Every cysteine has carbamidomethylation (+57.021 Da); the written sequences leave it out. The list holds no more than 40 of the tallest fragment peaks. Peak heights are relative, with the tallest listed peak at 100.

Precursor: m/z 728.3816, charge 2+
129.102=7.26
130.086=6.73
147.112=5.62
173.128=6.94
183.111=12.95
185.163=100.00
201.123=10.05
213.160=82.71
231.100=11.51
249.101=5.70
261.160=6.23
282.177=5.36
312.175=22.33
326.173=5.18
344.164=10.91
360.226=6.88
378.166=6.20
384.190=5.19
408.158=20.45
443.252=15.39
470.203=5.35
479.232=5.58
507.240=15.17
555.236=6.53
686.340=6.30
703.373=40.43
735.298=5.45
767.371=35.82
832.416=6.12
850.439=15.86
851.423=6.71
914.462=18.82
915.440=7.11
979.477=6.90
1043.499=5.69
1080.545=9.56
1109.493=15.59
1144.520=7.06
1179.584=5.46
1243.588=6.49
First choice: IVVTEFPYM[Oxidation]VNK
P(correct): 0.99
Other candidates: none close
Share of listed intensity explained: 70%; Cleavages seen: 8 of 11; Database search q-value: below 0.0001; Stretches of unproven order: I1-V2, P7-M9
Assignments: y1-H2O (129.102), y1-NH3 (130.086), y1 (147.112), int VT-CO (173.128), int VT-H2O (183.111), a2 (185.163), int VT (201.123), b2 (213.160), y2 (261.160), y3 (360.226), int TEF (378.166), y6++ (384.190), int PYM[Oxidation] (408.158), y6-CH4SO (703.373), y6 (767.371), y7-CH4SO (850.439), y7 (914.462), y8 (1043.499), y9 (1144.520), y10 (1243.588)

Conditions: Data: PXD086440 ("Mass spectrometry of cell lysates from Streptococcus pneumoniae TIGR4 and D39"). The study covers Streptococcus pneumoniae TIGR4 and Streptococcus pneumoniae D39. Protease for the digest: trypsin. For these measurements the instrument was Q Exactive HF.